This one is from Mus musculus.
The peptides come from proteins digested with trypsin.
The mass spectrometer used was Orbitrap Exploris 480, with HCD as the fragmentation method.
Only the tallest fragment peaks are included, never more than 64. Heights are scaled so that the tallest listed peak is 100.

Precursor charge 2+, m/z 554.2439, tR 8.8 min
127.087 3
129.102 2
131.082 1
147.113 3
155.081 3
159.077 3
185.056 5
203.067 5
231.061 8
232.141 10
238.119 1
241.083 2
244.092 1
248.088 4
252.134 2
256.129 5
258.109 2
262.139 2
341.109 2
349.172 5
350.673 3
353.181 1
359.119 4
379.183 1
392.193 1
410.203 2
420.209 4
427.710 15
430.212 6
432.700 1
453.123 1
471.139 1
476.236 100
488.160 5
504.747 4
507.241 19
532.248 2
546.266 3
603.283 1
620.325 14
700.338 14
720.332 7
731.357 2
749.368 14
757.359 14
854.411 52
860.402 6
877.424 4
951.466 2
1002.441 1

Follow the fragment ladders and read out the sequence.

Precursor m/z = 554.2439, charge = 2+, neutral mass = 1106.473 Da.

y series, C-terminal residue first, counted from water plus a proton (19.018):
y1 147.113: +128.095 = K
y2 262.139: +115.026 = D
y3 349.172: +87.033 = S
y4 420.209: +71.037 = A
y5 507.241: +87.032 = S
y6 620.325: +113.084 = L/I
y7 749.368: +129.043 = E
y8 877.424: +128.056 = Q
Delta (MH+ - last y): 230.06 = maybe D + D

We read the b series from the N-terminus, starting from a proton (1.007):
b2 231.061: +230.054 = maybe D + D
b3 359.119: +128.058 = Q
b4 488.160: +129.041 = E

Putting the steps together: (230.054 Da)QELSASDK. This is not a full sequence. Leu and Ile weigh the same, so both are written L.

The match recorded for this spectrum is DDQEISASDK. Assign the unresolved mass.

The gap of 230.054 is DD, calculated 230.054.
The whole peptide comes to 1106.473 Da, against 1106.473 measured.

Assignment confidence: confident
Assignments:
mz,ion
129.10,y1-H2O
147.11,y1
203.07,a2
231.06,b2
262.14,y2
341.11,b3-H2O
349.17,y3
359.12,b3
420.21,y4
430.21,y8-H2O++
471.14,b4-NH3
488.16,b4
507.24,y5
620.33,y6
731.36,y7-H2O
749.37,y7
860.40,y8-NH3
877.42,y8